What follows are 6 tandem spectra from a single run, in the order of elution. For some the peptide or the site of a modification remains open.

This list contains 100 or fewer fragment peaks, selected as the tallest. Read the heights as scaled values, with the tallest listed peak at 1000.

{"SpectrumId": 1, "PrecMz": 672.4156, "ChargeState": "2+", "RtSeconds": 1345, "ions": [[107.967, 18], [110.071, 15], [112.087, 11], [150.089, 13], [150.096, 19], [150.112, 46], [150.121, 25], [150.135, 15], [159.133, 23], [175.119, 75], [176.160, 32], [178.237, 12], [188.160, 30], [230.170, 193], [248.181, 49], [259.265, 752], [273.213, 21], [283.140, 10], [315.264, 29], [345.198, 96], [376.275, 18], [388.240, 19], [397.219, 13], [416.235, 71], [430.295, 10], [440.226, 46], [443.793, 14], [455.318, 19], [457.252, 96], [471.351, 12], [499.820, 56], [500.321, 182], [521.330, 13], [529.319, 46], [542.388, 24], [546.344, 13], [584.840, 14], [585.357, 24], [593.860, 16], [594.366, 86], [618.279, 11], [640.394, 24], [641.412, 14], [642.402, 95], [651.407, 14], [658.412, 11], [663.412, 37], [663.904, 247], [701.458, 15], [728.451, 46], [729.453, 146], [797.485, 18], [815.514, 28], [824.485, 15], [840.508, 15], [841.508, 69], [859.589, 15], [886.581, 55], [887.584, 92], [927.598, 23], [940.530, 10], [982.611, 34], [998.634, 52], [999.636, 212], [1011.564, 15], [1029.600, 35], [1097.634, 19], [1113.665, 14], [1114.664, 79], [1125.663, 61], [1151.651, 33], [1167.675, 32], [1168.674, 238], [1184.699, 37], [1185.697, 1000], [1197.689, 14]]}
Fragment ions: 175.12: y1 +R | 457.25: y4 +PGQ | 927.60: y6 +IK[TMT6plex] | 998.63: y7 +A | 499.82: y7^2+ | 345.20: b1 +[TMT6plex]-D | 416.24: b2 +A | 529.32: b3 +I | 886.58: b4 +K[TMT6plex] | 443.79: b4^2+ | 440.23: y4-NH3 | 797.49: y5-NH3 | 388.24: a2 | 112.09: immonium R-NH3 | 230.17: cleaved tag | 500.32: y7^2+ M+1 | 887.58: b4 M+1 | 999.64: y7 M+1
Interpretation: [TMT6plex]-DAIK[TMT6plex]PGQR as its M+1 isotope
Confidence in the match: 35%
Other candidates: n/a
Neutral mass: 1342.817 Da (M+1 peak)

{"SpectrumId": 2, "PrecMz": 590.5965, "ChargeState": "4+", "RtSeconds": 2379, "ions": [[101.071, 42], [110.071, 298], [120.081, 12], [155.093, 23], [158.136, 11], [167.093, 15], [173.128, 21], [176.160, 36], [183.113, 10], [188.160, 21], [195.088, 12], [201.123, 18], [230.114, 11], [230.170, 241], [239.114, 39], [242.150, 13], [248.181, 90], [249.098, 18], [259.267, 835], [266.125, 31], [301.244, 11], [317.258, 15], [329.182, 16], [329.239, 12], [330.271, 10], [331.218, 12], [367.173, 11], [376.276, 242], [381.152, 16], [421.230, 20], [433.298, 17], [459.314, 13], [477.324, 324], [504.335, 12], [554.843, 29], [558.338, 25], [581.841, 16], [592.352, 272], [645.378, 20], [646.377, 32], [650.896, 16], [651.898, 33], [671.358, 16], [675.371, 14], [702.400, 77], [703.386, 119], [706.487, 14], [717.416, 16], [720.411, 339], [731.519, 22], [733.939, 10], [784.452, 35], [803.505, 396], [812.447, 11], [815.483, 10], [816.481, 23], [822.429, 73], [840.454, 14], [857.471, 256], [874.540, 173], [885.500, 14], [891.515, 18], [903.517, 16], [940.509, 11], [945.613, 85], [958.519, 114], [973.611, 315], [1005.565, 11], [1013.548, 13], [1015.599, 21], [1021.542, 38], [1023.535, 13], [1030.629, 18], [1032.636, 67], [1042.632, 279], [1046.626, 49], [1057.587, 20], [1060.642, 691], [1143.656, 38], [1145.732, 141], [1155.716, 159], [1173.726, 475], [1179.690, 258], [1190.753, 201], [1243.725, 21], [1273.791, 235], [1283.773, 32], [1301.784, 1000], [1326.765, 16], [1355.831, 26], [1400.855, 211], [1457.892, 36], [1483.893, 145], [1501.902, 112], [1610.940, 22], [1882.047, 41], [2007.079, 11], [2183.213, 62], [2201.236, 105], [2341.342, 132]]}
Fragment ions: 376.28: y1 +K[TMT6plex] | 477.32: y2 +T | 592.35: y3 +D | 720.41: y4 +Q | 857.47: y5 +H | 958.52: y6 +T | 1057.59: y7 +V | 331.22: b1 +[TMT6plex]-T | 803.51: b3 +K[TMT6plex]D | 874.54: b4 +A | 973.61: b5 +V | 1060.64: b6 +S | 1173.73: b7 +L | 1301.78: b8 +Q | 1400.86: b9 +V | 1501.90: b10 +T | 1882.05: b13 +HQD | 459.31: y2-H2O | 702.40: y4-H2O | 703.39: y4-NH3 | 940.51: y6-H2O | 1042.63: b6-H2O | 1155.72: b7-H2O | 1283.77: b8-H2O | 1483.89: b10-H2O | 945.61: a5 | 1145.73: a7 | 1273.79: a8 | 1179.69: prec^2+ | 173.13: SL-CO internal | 183.11: SL-H2O internal | 201.12: SL internal | 239.11: TH internal | 242.15: LQ internal | 266.13: HQ internal | 329.18: SLQ internal | 367.17: THQ internal | 381.15: HQD internal | 101.07: immonium Q | 110.07: immonium H | 230.17: cleaved tag
Interpretation: [TMT6plex]-TK[TMT6plex]DAVSLQVTHQDTK[TMT6plex] as its M+1 isotope
Confidence in the match: 99%
Other candidates: n/a
PTMs: a TMT 6/10/11-plex tag on the N-terminus, a TMT 6/10/11-plex tag on K2 and a TMT 6/10/11-plex tag on K15
Organism: Bacillus subtilis
Neutral mass: 2358.357 Da (M+1 peak)

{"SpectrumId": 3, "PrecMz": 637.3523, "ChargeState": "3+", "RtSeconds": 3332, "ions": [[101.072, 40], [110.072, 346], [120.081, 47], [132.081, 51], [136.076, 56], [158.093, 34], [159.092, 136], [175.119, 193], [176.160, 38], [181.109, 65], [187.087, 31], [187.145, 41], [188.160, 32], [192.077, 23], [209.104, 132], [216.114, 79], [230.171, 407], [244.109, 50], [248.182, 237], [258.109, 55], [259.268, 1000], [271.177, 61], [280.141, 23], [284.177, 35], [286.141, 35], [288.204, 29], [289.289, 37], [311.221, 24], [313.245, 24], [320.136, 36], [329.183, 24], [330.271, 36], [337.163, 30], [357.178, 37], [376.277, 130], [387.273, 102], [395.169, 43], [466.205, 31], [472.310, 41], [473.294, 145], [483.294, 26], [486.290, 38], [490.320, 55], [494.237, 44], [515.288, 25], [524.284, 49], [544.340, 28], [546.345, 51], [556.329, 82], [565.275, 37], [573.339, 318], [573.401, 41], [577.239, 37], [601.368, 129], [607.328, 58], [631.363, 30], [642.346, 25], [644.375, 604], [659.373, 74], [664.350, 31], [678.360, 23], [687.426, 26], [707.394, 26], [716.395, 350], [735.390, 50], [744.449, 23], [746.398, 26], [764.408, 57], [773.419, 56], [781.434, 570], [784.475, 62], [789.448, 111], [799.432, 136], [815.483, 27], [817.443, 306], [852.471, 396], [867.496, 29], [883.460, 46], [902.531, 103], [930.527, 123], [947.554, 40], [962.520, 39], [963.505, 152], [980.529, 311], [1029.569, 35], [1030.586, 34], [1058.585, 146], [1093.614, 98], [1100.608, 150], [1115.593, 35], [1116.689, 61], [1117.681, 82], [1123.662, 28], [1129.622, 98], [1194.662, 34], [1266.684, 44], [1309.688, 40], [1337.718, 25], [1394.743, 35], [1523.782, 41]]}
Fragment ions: 175.12: y1 +R | 288.20: y2 +L | 387.27: y3 +V | 573.34: y5 +GE | 644.38: y6 +A | 781.43: y7 +H | 852.47: y8 +A | 980.53: y9 +Q | 1093.61: y10 +I | 1194.66: y11 +T | 1309.69: y12 +D | 244.11: b2 +GW | 601.37: b3 +K[TMT6plex] | 716.40: b4 +D | 817.44: b5 +T | 930.53: b6 +I | 1058.59: b7 +Q | 1129.62: b8 +A | 1266.68: b9 +H | 1337.72: b10 +A | 1394.74: b11 +G | 1523.78: b12 +E | 158.09: y1-NH3 | 271.18: y2-NH3 | 764.41: y7-NH3 | 962.52: y9-H2O | 963.51: y9-NH3 | 799.43: b5-H2O | 216.11: a2 | 789.45: a5 | 902.53: a6 | 1030.59: a7 | 181.11: AH-CO internal | 209.10: AH internal | 258.11: AGE internal | 280.14: AHA internal | 286.14: GEV internal | 337.16: QAH internal | 357.18: AGEV internal | 395.17: HAGE internal | 473.29: K[TMT6plex]D internal | 659.37: WK[TMT6plex]D internal | 687.43: K[TMT6plex]DTI internal | 101.07: immonium Q | 110.07: immonium H | 159.09: immonium W | 230.17: cleaved tag
Interpretation: GWK[TMT6plex]DTIQAHAGEVLR
Confidence in the match: 99%
Other candidates: n/a
PTMs: a TMT 6/10/11-plex tag on K3
Error: -1.2 ppm
Organism: Bacillus subtilis
Neutral mass: 1909.035 Da

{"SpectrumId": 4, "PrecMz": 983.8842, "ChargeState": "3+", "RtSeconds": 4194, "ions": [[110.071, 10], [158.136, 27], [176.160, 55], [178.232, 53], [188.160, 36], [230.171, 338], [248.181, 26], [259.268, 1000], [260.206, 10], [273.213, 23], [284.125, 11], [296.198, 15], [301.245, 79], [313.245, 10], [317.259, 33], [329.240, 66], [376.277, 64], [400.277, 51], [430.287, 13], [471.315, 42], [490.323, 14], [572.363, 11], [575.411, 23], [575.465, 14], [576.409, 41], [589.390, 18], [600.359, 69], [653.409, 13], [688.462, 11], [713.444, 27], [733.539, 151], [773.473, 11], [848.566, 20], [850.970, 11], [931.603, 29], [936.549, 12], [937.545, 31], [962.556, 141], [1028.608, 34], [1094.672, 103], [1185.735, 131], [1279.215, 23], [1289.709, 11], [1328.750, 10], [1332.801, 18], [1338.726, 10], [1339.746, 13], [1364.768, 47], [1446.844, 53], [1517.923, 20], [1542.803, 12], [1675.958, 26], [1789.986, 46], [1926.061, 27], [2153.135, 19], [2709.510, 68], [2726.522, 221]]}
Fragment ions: 376.28: y1 +K[TMT6plex] | 733.54: y2 +K[TMT6plex] | 848.57: y3 +D | 329.24: b1 +[TMT6plex]-V | 400.28: b2 +A | 471.32: b3 +A | 600.36: b4 +E | 713.44: b5 +L | 1185.74: b7 +K[TMT6plex]D | 1332.80: b8 +F | 1446.84: b9 +N | 1789.99: b12 +VED | 931.60: y4-CH4SO | 1094.67: y5-CH4SO | 301.25: a1 | 572.36: a4 | 230.17: cleaved tag
Interpretation: [TMT6plex]-VAAELK[TMT6plex]DFNVEDYM[Oxidation]DK[TMT6plex]K[TMT6plex] as its M+2 isotope
Confidence in the match: 99%
Other candidates: n/a
PTMs: a TMT 6/10/11-plex tag on the N-terminus, a TMT 6/10/11-plex tag on K6, oxidation on M14, a TMT 6/10/11-plex tag on K16 and a TMT 6/10/11-plex tag on K17
Organism: Bacillus subtilis
Neutral mass: 2948.631 Da (M+2 peak)

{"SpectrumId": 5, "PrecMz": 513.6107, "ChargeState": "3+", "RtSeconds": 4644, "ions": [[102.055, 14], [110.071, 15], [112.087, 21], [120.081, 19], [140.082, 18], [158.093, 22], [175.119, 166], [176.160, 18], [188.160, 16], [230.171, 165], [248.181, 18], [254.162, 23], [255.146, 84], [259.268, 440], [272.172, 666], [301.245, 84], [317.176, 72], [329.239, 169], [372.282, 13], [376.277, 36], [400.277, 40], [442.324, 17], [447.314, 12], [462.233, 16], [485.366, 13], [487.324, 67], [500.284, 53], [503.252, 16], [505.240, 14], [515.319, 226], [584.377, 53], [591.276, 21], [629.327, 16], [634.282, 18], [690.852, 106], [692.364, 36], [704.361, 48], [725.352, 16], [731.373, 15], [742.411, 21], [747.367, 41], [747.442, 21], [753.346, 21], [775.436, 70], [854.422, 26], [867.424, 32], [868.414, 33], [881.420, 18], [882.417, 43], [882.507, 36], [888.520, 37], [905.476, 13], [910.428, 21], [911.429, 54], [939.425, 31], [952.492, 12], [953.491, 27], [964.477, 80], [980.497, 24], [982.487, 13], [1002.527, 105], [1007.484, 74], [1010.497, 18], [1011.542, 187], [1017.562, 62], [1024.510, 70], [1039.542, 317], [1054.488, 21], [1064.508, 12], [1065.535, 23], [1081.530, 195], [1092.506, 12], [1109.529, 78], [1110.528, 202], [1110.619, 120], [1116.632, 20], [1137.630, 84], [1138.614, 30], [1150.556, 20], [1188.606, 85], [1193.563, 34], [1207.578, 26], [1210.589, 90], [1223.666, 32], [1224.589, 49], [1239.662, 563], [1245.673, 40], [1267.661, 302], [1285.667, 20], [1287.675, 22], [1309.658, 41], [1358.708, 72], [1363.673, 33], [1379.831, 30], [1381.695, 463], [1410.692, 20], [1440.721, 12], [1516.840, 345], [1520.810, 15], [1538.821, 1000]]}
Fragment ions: 175.12: y1 +R | 272.17: y2 +P | 500.28: y4 +VE | 1024.51: y8 | 1210.59: y9 +W | 329.24: b1 +[TMT6plex]-V | 515.32: b2 +W | 775.44: b4 +PY | 888.52: b5 +L | 1039.54: b6 +E[Cation:Na] | 1138.61: b7 +V | 1267.66: b8 +E | 158.09: y1-NH3 | 254.16: y2-H2O | 255.15: y2-NH3 | 634.28: y5-NH3 | 747.37: y6-NH3 | 910.43: y7-NH3 | 1007.48: y8-NH3 | 1193.56: y9-NH3 | 301.25: a1 | 487.32: a2 | 584.38: a3 | 747.44: a4 | 1110.62: a7 | 1239.66: a8 | 1538.82: prec | 753.35: PYLE[Cation:Na]VE internal | 102.06: immonium E | 112.09: immonium R-NH3 | 230.17: cleaved tag
Interpretation: [TMT6plex]-VWPYLEVEPR with a sodium ion in place of a proton (+21.982 Da) (unlocalised)
Confidence in the match: 90%
Other candidates: n/a
Organism: Bacillus subtilis
Neutral mass: 1537.810 Da

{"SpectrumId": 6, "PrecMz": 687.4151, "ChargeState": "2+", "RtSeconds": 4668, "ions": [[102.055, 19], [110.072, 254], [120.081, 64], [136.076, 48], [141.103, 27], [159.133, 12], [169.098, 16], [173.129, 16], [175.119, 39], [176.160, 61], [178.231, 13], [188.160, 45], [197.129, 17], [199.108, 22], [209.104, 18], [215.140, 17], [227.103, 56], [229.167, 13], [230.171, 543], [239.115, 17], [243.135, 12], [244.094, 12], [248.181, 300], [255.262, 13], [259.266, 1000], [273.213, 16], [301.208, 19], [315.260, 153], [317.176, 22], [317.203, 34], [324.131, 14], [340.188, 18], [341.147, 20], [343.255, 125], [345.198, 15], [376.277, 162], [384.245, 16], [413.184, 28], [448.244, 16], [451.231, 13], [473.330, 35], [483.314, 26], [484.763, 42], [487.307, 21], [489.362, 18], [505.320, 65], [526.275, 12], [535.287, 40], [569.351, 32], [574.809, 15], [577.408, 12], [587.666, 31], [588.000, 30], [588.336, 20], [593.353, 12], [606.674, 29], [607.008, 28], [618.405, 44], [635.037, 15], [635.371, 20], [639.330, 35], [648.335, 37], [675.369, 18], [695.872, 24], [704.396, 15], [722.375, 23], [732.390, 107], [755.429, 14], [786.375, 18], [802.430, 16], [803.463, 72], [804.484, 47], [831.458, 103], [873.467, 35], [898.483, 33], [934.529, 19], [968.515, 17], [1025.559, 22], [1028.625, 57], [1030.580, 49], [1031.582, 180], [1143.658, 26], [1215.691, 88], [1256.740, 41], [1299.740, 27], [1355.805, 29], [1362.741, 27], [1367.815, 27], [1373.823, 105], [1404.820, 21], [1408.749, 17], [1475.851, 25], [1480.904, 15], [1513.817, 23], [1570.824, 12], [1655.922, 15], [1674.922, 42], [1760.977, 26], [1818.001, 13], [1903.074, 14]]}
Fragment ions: 376.28: y1 +K[TMT6plex] | 505.32: y2 +E | 618.41: y3 +L | 804.48: y4 +W | 1030.58: y6 +PE | 343.26: b1 +[TMT6plex]-L | 569.35: b3 +PE | 755.43: b4 +W | 487.31: y2-H2O | 315.26: a1 | 102.06: immonium E | 230.17: cleaved tag | 1031.58: y6 M+1
Interpretation: [TMT6plex]-LPEWLEK[TMT6plex] as its M+1 isotope
Confidence in the match: 70%
Other candidates: n/a
Neutral mass: 1372.816 Da (M+1 peak)

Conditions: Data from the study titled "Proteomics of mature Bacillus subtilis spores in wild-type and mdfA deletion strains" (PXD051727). Species of origin: Bacillus subtilis PY79. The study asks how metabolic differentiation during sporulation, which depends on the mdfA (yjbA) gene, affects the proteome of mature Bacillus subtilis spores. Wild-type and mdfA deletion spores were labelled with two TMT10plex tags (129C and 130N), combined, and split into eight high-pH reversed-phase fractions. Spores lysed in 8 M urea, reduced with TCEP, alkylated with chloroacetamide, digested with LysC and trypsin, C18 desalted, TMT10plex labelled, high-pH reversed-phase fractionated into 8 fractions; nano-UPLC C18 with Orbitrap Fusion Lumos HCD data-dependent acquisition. Experimental condition: strain: PY79; material: mature spores; extract: high pH reversed-phase peptide fraction; fraction: 5. Peptides were produced with trypsin as the protease.